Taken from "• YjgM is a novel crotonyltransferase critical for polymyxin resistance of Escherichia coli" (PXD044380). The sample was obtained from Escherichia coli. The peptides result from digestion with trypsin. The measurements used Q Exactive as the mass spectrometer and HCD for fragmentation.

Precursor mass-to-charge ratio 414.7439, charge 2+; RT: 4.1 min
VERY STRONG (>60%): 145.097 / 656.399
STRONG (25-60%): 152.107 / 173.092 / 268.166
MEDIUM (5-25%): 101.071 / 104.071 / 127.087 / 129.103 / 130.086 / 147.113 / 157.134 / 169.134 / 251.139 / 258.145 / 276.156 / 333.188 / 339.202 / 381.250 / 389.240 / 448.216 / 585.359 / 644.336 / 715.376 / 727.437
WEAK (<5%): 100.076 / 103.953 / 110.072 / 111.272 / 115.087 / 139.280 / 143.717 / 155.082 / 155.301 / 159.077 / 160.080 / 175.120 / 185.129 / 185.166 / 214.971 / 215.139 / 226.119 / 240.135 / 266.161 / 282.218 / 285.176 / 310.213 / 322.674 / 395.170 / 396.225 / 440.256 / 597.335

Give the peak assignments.
y1 147.113
y2 276.156
y3 389.240
y4 585.359
y5 656.399
y6 727.437
b2 173.092
b4 440.256
y1-H2O 129.103
y1-NH3 130.086
y2-H2O 258.145
b2-H2O 155.082
b3-H2O 226.119
b5-H2O²⁺ 268.166
a2 145.097
int(K[Crotonyl]I-CO) 282.218
int(K[Crotonyl]I) 310.213
int(AAK[Crotonyl]) 339.202
int(AK[Crotonyl]I) 381.250

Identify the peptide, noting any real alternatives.
1. TAAK[Crotonyl]IEK (confidence 99%)

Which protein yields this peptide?
Bifunctional aldehyde-alcohol dehydrogenase AdhE (adhE, P0A9Q8), residues 791 to 797.

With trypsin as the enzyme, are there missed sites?
No.

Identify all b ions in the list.
b2 and b4.